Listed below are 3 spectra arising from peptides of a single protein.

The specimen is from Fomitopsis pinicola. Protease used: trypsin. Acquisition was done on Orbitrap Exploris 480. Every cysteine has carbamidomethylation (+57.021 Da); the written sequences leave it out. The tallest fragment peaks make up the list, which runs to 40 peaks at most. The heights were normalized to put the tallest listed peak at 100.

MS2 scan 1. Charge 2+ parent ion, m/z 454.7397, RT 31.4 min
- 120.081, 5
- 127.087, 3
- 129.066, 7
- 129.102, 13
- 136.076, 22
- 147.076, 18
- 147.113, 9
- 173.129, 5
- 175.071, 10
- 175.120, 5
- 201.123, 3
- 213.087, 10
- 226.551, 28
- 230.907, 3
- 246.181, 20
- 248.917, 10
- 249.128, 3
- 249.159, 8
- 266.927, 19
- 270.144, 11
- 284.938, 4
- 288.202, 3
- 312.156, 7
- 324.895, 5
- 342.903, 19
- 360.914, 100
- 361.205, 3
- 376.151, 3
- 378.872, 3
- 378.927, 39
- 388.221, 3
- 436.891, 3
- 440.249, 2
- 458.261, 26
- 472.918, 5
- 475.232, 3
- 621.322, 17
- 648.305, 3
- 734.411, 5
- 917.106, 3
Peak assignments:
129.10 y1-H2O
136.08 Imm-Y
147.08 a2
147.11 y1
175.07 b2
246.18 y2
270.14 b3-H2O
312.16 internal-PDV
361.21 y3
376.15 internal-YPD
440.25 y4-H2O
458.26 y4
621.32 y5
734.41 y6
First choice: SSLYPDVK
Est. probability: 99%

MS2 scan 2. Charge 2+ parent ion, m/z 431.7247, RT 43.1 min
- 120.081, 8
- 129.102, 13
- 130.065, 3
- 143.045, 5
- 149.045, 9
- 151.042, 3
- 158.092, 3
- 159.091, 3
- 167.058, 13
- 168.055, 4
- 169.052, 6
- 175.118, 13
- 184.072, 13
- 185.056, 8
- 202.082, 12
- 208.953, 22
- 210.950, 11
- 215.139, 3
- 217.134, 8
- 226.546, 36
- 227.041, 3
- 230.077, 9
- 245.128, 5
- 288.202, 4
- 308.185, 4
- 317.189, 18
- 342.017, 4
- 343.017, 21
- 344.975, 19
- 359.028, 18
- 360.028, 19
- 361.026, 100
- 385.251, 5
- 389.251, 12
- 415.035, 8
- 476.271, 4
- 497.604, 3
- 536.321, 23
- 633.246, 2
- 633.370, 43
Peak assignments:
120.08 Imm-F
158.09 y1-NH3
175.12 y1
202.08 a2
230.08 b2
288.20 y2
308.19 y5-H2O^2+
317.19 y5^2+
389.25 y3
536.32 y4
633.37 y5
First choice: NDPFTLR
Est. probability: 99%

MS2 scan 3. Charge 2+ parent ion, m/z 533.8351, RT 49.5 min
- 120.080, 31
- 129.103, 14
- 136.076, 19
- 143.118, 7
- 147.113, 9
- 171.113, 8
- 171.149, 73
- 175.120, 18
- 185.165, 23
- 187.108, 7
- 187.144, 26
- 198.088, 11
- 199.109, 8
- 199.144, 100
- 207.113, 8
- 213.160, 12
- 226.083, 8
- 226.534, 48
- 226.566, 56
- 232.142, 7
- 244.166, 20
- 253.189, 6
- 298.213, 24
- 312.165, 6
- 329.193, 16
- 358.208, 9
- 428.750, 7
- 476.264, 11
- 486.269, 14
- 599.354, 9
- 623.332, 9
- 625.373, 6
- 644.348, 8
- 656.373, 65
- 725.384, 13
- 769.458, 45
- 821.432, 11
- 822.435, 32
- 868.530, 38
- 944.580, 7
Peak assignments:
129.10 y1-H2O
143.12 internal-LG-CO
147.11 y1
171.11 internal-LG
171.15 a2
185.17 internal-VL-CO
199.14 b2
213.16 internal-VL
244.17 y2
298.21 b3
358.21 y3
486.27 y5
599.35 y6
656.37 y7
769.46 y8
868.53 y9
First choice: VVVLGLGANPK
Est. probability: 99%
Looks chimeric with: QDPTFFPGR/2 at m/z 532.76, with y1 175.12, y2 232.14, y3 329.19, y4 476.26, y5 623.33, y7 821.43

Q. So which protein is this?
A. Glucosidase II subunit alpha (FOMPIDRAFT_158335, S8ECS5, Fomitopsis schrenkii).

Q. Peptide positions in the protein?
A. SSLYPDVK (75-82), NDPFTLR (815-821), VVVLGLGANPK (905-915).

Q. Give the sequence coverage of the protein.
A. Sequence coverage is 3% (26 of 964 residues).